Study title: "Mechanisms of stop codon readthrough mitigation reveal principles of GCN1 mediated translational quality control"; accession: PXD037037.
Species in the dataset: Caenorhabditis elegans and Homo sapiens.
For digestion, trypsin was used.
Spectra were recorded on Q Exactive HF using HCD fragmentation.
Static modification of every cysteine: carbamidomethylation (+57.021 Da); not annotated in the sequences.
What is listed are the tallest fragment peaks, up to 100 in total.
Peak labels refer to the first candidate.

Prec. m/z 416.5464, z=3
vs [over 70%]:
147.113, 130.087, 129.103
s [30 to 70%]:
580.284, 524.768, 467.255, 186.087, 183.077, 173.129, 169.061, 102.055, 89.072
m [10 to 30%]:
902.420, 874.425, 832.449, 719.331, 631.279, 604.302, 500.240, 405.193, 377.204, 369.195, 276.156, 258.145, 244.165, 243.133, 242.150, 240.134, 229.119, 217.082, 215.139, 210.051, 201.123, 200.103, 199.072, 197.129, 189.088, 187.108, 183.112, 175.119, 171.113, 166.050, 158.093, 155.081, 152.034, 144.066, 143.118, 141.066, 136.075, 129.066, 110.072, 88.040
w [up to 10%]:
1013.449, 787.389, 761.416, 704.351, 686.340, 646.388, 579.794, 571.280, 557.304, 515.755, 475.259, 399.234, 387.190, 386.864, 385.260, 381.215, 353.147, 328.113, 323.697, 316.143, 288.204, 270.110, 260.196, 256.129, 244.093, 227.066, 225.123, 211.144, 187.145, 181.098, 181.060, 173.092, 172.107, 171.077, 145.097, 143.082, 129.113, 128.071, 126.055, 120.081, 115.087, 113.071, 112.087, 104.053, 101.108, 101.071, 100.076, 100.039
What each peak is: 88.04 immonium D | 101.07 immonium Q | 101.11 immonium K | 102.06 immonium E | 112.09 immonium R-NH3 | 129.10 y1-H2O | 129.11 immonium R | 130.09 y1-NH3 | 147.11 y1 | 172.11 a2 | 183.08 b2-NH3 | 200.10 b2 | 258.15 y2-H2O | 276.16 y2 | 323.70 y5^2+ | 377.20 y3 | 381.22 y6^2+ | 467.26 y8^2+ | 524.77 y9^2+ | 579.79 y10-H2O^2+ | 580.28 y10-NH3^2+ | 646.39 y5 | 761.42 y6 | 832.45 y7
Proposed peptide: AQDTADRLTEK 0.99
Mods: none
Elemental formula: C50H86N16O21
Theoretical neutral mass: 1246.6153 Da
Precursor mass error: +1.6 ppm
Bond coverage: 8 of 10
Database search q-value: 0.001
Protein: Paramyosin (unc-15, P10567)
Location: 792-802
Peptide ends: one end was not made by the enzyme
Residues the ladder does not order: A1-Q2, R7-L8